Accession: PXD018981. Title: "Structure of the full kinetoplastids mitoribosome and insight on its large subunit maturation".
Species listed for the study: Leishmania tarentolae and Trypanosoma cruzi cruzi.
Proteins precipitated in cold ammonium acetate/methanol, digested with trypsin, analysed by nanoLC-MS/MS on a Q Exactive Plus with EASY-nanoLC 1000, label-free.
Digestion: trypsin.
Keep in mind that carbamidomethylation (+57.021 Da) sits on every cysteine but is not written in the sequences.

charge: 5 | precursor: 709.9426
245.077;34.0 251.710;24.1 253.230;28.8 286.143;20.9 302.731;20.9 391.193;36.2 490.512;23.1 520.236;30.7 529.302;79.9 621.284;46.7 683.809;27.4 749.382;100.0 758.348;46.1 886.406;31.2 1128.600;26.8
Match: KTLADYGIDEFTRIDAIEENDHLQHTESER
Confidence in the match: tentative, 60%
Neutral mass: 3544.677 Da
Annotation:
y3	391.193
y4	520.236
y5	621.284
y6	758.348
y7	886.406
b5	529.302
b7	749.382
internal DE	245.077